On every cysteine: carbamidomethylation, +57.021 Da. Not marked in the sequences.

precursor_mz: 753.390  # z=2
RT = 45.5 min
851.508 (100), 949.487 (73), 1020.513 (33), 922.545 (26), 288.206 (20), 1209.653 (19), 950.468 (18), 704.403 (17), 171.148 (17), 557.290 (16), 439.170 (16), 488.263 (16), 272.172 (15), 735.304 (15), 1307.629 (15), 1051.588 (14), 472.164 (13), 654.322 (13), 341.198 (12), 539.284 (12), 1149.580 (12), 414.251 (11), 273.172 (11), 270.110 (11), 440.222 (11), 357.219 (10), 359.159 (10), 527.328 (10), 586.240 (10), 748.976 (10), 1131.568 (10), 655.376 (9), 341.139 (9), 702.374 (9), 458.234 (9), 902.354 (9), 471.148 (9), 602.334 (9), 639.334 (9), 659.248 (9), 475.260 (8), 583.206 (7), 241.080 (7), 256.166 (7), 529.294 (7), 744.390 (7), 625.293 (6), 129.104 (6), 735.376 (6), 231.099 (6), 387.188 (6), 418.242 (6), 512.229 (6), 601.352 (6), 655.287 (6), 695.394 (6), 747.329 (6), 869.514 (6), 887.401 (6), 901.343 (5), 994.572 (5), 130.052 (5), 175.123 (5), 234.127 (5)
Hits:
#1 VVGTQAPVELGS(+79.97)LR [0.99]
Monoisotopic mass: 1504.7651 Da
Share of listed intensity explained: 28%
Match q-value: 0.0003
Assignments: y1+ 175.123; y2+ 288.206; y4+ 512.229; y8+ 950.468; y10+ 1149.580; y12+ 1307.629; y12++ 654.322; b3+ 256.166; b4+ 357.219; b10+ 994.572; b11+ 1051.588; y4-H3PO4+ 414.251; y5-H3PO4+ 527.328; y10-H2O+ 1131.568; y12-H3PO4+ 1209.653; b6-NH3+ 539.284; a2+ 171.148; p-H3PO4++ 704.403; p-H2O++ 744.390

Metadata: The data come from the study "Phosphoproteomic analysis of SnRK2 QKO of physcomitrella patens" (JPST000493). Experimental condition: organism: Physcomitrella patens. Proteins were subjected to digestion with trypsin. The peptides were measured on TripleTOF 5600.